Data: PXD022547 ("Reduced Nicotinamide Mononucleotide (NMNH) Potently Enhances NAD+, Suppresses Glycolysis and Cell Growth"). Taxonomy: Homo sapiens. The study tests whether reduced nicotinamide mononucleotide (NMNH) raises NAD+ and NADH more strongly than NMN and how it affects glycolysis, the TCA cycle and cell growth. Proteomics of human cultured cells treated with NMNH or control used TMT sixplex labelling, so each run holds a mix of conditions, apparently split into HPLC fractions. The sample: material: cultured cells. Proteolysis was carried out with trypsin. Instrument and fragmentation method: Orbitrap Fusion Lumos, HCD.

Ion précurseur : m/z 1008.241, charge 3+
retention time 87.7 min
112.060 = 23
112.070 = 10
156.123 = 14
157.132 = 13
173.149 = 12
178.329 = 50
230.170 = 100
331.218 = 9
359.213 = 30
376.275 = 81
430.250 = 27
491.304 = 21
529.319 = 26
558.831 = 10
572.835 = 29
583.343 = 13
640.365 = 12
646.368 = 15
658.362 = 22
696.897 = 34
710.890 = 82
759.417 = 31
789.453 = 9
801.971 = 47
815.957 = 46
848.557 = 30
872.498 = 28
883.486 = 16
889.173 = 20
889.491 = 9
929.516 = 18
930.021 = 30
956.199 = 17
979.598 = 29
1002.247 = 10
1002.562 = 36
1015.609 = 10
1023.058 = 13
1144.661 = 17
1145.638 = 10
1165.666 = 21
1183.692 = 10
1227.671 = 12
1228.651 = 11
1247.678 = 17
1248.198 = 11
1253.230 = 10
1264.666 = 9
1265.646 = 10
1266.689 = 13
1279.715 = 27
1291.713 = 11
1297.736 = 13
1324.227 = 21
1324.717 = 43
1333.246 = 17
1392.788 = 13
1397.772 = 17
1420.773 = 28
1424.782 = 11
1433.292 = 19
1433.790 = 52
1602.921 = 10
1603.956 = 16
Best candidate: [+229.1629]-EAVEK[+229.1629]EFEPLLNWMK[+229.1629]DK[+229.1629]
Confidence: confident, 99%
PTMs: a TMT 6/10/11-plex tag on the N-terminus, a TMT 6/10/11-plex tag on K5, a TMT 6/10/11-plex tag on K15 and a TMT 6/10/11-plex tag on K17
Elemental formula: C128[13C]16H228N26[15N]4O37S
Matched intensity: 64%
Source protein: Endoplasmin (HSP90B1, P14625)
Location: 609-625
Stretches of unproven order: none
Explained peaks:
- y1, 376.275
- y2, 491.304
- y3, 848.557
- y4, 979.598
- y5, 1165.666
- y5^2+, 583.343
- y6, 1279.715
- y6^2+, 640.365
- y7, 1392.788
- y7^2+, 696.897
- y9^2+, 801.971
- b1, 359.213
- b2, 430.250
- b3, 529.319
- b4, 658.362
- b5, 1015.609
- b6, 1144.661
- b6^2+, 572.835
- b7, 1291.713
- b7^2+, 646.368
- b8, 1420.773
- b8^2+, 710.890
- b9^2+, 759.417
- b10^2+, 815.957
- b11^2+, 872.498
- b12^2+, 929.516
- b16^2+, 1324.227
- a1, 331.218
- parent-H2O^3+, 1002.247
- parent-NH3^3+, 1002.562
- tag ion, 230.170
- b12^2+ iso1, 930.021